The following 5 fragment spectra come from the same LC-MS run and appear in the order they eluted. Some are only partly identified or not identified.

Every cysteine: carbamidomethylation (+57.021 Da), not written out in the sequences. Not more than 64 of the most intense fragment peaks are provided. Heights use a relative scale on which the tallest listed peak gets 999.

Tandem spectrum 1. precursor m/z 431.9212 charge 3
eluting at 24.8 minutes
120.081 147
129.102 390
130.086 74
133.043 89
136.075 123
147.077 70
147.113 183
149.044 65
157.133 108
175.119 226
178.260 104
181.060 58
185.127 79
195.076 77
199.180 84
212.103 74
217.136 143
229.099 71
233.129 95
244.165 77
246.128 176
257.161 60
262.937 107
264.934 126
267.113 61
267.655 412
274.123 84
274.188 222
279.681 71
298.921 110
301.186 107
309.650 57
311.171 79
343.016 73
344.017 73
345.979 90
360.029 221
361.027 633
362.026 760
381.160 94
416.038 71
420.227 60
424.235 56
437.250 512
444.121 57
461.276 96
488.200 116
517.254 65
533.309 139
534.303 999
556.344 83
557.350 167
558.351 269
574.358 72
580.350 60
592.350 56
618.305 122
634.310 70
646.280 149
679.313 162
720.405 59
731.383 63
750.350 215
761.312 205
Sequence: LLHDLQIGEKK (likely, 70%)
Fragment assignments:
129.10,y1-H2O
130.09,y1-NH3
147.11,y1
199.18,a2
437.25,b8-NH3++
461.28,y4
534.30,y9++
556.34,y5-H2O
574.36,y5
592.35,b5
720.41,b6

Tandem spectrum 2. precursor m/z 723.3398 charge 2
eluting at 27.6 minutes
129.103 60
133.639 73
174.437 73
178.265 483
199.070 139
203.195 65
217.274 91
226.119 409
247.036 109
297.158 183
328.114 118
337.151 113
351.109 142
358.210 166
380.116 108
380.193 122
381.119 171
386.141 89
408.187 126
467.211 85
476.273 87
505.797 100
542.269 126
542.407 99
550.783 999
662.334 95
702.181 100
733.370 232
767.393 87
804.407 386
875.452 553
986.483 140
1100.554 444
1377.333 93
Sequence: ESEPQAAADATEVK (probable, 90%)
Fragment assignments:
129.10,y1-H2O
199.07,b2-H2O
226.12,int(PQ)
297.16,int(PQA)
328.11,b3-H2O
476.27,y4
542.27,y11-NH3++
550.78,y11++
662.33,y6
733.37,y7
804.41,y8
875.45,y9
986.48,y10-NH3
1100.55,y11

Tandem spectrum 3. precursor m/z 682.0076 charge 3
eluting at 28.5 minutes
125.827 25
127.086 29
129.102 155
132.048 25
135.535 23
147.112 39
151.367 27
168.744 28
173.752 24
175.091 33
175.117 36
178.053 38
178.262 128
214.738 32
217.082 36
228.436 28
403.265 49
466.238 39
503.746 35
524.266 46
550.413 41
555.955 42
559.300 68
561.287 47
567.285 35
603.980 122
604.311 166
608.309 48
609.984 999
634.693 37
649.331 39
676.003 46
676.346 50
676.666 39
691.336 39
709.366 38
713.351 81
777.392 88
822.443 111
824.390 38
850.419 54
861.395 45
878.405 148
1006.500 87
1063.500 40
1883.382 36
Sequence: TDPRPDAATIKNDMDKQK (probable, 90%)
Fragment assignments:
129.10,y1-H2O
147.11,y1
217.08,b2
403.27,y3
503.75,y8++
567.29,b5
609.98,y16+++
649.33,y5
676.00,precursor-H2O+++
824.39,b8
878.41,y7
1006.50,y8

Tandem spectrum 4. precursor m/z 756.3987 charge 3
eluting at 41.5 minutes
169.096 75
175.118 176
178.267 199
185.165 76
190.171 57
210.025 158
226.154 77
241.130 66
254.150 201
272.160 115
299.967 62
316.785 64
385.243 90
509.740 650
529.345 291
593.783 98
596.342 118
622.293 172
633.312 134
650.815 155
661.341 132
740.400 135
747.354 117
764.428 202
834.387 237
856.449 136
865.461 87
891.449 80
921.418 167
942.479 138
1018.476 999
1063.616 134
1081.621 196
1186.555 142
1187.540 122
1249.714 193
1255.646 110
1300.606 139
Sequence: ASILTPKPVSSPAPSSNGQLCR (probable, 90%)
Fragment assignments:
169.10,int(PA)
175.12,y1
226.15,int(PK)
254.15,b3-H2O
272.16,b3
385.24,b4
509.74,y9++
593.78,y11++
596.34,int(PKPVSS)
633.31,y5
747.35,y6
834.39,y7
891.45,y17++
921.42,y8
1018.48,y9
1063.62,b11-H2O
1081.62,b11
1186.56,y11
1249.71,b13

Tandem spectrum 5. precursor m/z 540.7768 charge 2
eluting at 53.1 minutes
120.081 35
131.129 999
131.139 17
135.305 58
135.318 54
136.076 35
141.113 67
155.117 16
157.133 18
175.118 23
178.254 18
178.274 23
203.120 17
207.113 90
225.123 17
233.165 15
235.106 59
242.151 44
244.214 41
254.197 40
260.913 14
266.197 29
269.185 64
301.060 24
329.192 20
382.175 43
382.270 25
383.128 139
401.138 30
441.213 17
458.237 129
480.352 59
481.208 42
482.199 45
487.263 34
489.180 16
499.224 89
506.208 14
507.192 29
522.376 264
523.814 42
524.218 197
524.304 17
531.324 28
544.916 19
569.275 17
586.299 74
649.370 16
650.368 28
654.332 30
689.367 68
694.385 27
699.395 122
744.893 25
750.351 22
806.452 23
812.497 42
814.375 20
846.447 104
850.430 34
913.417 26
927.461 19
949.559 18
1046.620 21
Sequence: SFFLQPGER (confident, 99%)
Fragment assignments:
120.08,imm(F)
175.12,y1
207.11,a2
235.11,b2
382.18,b3
441.21,y4-NH3
458.24,y4
569.28,y5-NH3
586.30,y5
846.45,y7
Apparently also in the isolation window: LQMEAPHIIVGTPGR, charge 3, m/z 540.30; its peaks: b2 242.15, y3 329.19, y5 487.26, y8 812.50, y9 949.56

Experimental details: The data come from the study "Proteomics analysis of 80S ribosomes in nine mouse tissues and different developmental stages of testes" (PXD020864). The sample was obtained from Mus musculus. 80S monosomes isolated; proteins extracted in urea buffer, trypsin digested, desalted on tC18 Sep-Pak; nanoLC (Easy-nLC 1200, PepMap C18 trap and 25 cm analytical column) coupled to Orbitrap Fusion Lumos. Experimental condition: material: testis; time: 4 weeks postnatal; extract: 80S ribosome (monosome) proteins. Digestion was done with trypsin. Instrument = Orbitrap Fusion Lumos; fragmentation = HCD.